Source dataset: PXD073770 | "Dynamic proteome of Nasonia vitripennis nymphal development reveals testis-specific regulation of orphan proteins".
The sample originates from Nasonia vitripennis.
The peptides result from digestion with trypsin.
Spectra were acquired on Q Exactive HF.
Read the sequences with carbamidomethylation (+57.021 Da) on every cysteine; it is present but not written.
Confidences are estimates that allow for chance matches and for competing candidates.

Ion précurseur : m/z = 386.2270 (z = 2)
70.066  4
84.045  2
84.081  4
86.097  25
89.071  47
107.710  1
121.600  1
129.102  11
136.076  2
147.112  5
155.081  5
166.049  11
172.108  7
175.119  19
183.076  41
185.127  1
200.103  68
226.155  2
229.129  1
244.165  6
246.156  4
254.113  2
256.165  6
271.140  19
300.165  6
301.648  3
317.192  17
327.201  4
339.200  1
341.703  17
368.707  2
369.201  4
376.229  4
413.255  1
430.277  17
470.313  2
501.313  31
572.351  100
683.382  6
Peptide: AQAAIAAR 0.99
Modifications: none
Calculated monoisotopic mass: 770.4399 Da
Precursor error: -0.6 ppm
Explained intensity: 74%
Source protein: Malate dehydrogenase (100119291, A0A7M7G6L7)
Location: 163-170
Observed mass: 770.439 Da
Order not fixed by the main ion series: A1-Q2
Explained peaks:
70.066  4 "n/a"
84.045  2 "Q-NH3 immonium"
84.081  4 "n/a"
86.097  25 "L/I immonium"
89.071  47 "n/a"
107.710  1 "n/a"
121.600  1 "n/a"
129.102  11 "n/a"
136.076  2 "n/a"
147.112  5 "n/a"
155.081  5 "n/a"
166.049  11 "n/a"
172.108  7 "a2"
175.119  19 "y1"
183.076  41 "b2-NH3"
185.127  1 "internal-AI"
200.103  68 "b2"
226.155  2 "n/a"
229.129  1 "y2-NH3"
244.165  6 "n/a"
246.156  4 "y2"
254.113  2 "b3-NH3"
256.165  6 "internal-AAI"
271.140  19 "b3"
300.165  6 "y3-NH3"
301.648  3 "n/a"
317.192  17 "y3"
327.201  4 "internal-AAIA"
339.200  1 "n/a"
341.703  17 "n/a"
368.707  2 "n/a"
369.201  4 "n/a"
376.229  4 "n/a"
413.255  1 "n/a"
430.277  17 "y4"
470.313  2 "n/a"
501.313  31 "y5"
572.351  100 "y6"
683.382  6 "y7-NH3"